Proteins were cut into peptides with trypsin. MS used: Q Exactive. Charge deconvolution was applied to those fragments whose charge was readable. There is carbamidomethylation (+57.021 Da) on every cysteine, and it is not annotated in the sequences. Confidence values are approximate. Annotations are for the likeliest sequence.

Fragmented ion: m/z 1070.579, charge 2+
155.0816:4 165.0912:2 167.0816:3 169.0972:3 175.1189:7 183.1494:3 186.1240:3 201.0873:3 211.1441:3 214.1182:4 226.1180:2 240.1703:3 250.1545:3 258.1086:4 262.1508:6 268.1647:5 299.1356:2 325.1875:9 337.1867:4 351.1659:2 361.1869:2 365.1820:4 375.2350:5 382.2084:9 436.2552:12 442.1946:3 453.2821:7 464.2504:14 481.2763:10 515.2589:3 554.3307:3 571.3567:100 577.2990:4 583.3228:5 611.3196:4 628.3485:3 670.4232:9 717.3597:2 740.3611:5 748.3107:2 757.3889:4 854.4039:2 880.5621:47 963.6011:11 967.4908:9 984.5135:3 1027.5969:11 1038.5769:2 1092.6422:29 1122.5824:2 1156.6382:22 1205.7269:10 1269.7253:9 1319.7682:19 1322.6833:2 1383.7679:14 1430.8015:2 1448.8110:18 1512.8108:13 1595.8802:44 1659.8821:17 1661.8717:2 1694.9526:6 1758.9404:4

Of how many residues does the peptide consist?
Length: 19 residues.

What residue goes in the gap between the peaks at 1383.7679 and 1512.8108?
Spacing 129.0429 -> glutamate (E), residue mass 129.0426.

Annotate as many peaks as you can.
- 155.0816: b2
- 175.1189: y1
- 183.1494: int PL-CO
- 186.1240: int NV-CO
- 211.1441: int PL
- 214.1182: int NV
- 240.1703: a3
- 250.1545: b3-H2O
- 262.1508: y2
- 268.1647: b3
- 325.1875: int PLN
- 361.1869: int NVF
- 365.1820: b4-NH3
- 375.2350: y3
- 382.2084: b4
- 453.2821: a5
- 464.2504: b5-NH3
- 481.2763: b5
- 554.3307: y5-NH3
- 571.3567: y5
- 611.3196: b6-NH3
- 628.3485: b6
- 670.4232: y6
- 740.3611: b7-NH3
- 757.3889: b7
- 854.4039: b8-NH3
- 880.5621: y8
- 963.6011: y9-CH4SO
- 967.4908: b9-NH3
- 984.5135: b9
- 1027.5969: y9
- 1038.5769: precursor-CH4SO 2+
- 1092.6422: y10-CH4SO
- 1156.6382: y10
- 1205.7269: y11-CH4SO
- 1269.7253: y11
- 1319.7682: y12-CH4SO
- 1383.7679: y12
- 1448.8110: y13-CH4SO
- 1512.8108: y13
- 1595.8802: y14-CH4SO
- 1659.8821: y14
- 1694.9526: y15-CH4SO
- 1758.9404: y15

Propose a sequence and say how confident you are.
GPLNVFENIEM[+15.9949]PLVPVLSR [near certain, 99%]

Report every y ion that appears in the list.
y1, y2, y3, y5, y6, y8, y9, y10, y11, y12, y13, y14 and y15.

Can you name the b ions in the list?
b2, b3, b4, b5, b6, b7 and b9.

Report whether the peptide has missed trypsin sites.
Zero.